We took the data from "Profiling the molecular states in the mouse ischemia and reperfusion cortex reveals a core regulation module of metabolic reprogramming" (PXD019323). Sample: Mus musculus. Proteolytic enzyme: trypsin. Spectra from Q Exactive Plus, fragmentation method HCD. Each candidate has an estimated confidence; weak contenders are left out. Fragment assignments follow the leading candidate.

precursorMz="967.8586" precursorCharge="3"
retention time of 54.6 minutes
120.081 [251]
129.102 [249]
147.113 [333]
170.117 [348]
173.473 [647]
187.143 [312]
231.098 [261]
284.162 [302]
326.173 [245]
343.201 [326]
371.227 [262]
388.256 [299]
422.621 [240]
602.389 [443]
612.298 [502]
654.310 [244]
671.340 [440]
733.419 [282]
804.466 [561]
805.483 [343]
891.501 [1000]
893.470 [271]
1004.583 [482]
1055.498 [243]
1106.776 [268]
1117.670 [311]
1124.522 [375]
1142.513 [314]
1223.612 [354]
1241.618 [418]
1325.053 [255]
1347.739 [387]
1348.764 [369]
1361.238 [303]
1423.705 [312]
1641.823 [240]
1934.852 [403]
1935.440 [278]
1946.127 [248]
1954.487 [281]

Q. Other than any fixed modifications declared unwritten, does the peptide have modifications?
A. Yes, the peptide bears hydroxyisobutyrylation on K24.

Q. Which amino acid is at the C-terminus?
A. The residue is lysine (K).

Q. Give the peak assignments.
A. [(147.113, "y1"), (388.256, "y3"), (602.389, "y4"), (733.419, "y5"), (804.466, "y6"), (891.501, "y7"), (1004.583, "y8"), (1117.670, "y9"), (1347.739, "y11"), (671.340, "b7"), (1055.498, "b11"), (1142.513, "b12"), (1241.618, "b13"), (129.102, "y1-H2O"), (371.227, "y3-NH3"), (654.310, "b7-NH3"), (1124.522, "b12-H2O"), (1223.612, "b13-H2O"), (1423.705, "b15-H2O"), (231.098, "internal TE"), (343.201, "internal K(+86.04)Q")]

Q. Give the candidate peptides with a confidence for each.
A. LGPSQSTPTGESVISITELISAMK(+86.04)QIK
Estimated probability: 0.90
Also possible: none

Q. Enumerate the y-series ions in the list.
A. y1, y3, y4, y5, y6, y7, y8, y9 and y11.

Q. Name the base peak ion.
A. mz=891.501; ion=y7; description=the last 7 residues (SAMKQIK), charge 1+

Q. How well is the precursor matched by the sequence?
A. By calculation the m/z is 967.8545, which means an error of +4.2 ppm.